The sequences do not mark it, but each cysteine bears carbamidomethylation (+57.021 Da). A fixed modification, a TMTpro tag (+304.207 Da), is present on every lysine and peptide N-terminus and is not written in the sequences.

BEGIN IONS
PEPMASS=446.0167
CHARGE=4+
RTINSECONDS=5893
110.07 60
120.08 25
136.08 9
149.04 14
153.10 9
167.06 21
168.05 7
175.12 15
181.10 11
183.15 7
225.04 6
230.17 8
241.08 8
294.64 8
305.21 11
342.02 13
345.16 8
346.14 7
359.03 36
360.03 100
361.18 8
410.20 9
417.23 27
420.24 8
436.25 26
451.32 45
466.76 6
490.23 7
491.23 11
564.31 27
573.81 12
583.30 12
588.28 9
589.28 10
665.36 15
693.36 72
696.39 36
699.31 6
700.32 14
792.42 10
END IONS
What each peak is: 451.32 -> y1; 420.24 -> b1; 583.30 -> b2; 696.39 -> b3; 417.23 -> b4++; 466.76 -> b5++; 573.81 -> b7++; 110.07 -> Imm-H; 136.08 -> Imm-Y; 305.21 -> cleaved tag
Candidate: DYIHVVDLAK
Probability correct: 0.99
Modified residues: only the fixed ones | Chemical formula: C70[13C]14H135N15[15N]4O22 | Error: -0.2 ppm | Matched intensity: 30% | Cleavages seen: 7 of 9 | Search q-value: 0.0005 | Species: Homo sapiens | Neutral mass: 1780.038 Da | Order not shown by the fragments: V6-D7, L8-A9

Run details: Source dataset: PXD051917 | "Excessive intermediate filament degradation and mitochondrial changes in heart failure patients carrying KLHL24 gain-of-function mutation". The material is from Homo sapiens. The digest was prepared with trypsin. The spectra come from Orbitrap Exploris 480, and fragmentation was by HCD.